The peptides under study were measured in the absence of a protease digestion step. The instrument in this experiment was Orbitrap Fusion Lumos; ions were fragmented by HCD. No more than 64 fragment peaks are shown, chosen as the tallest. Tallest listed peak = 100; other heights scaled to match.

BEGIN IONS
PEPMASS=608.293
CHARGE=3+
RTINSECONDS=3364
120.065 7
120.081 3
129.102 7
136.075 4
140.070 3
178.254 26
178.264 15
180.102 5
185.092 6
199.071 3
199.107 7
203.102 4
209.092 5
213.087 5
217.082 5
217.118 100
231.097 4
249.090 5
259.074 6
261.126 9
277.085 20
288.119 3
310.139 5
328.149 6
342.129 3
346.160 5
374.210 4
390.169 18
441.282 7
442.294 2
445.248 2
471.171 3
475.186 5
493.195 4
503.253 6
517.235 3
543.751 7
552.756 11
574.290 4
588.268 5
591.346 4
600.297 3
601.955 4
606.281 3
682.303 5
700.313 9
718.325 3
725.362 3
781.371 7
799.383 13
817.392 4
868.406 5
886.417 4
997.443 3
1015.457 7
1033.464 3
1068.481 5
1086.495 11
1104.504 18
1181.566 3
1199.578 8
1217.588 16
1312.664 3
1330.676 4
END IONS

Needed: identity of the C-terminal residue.
T = threonine.

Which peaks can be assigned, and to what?
y1 +T = 120.07; y2 +P = 217.12; y3 +E = 346.16; y4 +M[Oxidation] = 493.20; y5 +L = 606.28; b2 +ET = 231.10; b6 = 718.33; b7 +V = 817.39; b9 +SE = 1033.46; b9 2+ = 517.24; b10 +A = 1104.50; b10 2+ = 552.76; b11 +L = 1217.59; b12 +L = 1330.68; y2-H2O = 199.11; y3-H2O = 328.15; y4-H2O = 475.19; y5-H2O = 588.27; b2-H2O = 213.09; b3-H2O = 342.13; b4-H2O = 471.17; b6-H2O = 700.31; b7-H2O = 799.38; b8-H2O = 886.42; b9-H2O = 1015.46; b10-H2O = 1086.50; b10-H2O 2+ = 543.75; b11-H2O = 1199.58; b11-H2O 2+ = 600.30; b12-H2O = 1312.66; a2 = 203.10; int. SE-H2O = 199.07; int. SE = 217.08; int. M[Oxidation]E-CO = 249.09; int. M[Oxidation]E-H2O = 259.07; int. LM[Oxidation] = 261.13; int. M[Oxidation]E = 277.09; int. SEA = 288.12; int. LLM[Oxidation] = 374.21; int. LM[Oxidation]E = 390.17; int. ALLM[Oxidation] = 445.25; int. LLM[Oxidation]E = 503.25

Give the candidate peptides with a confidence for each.
1. ETEEKTVSEALLM[Oxidation]EPT, probability 0.99

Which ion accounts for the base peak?
The identity of the m/z 217.118 peak is y2: the last 2 residues (PT), charge 1+.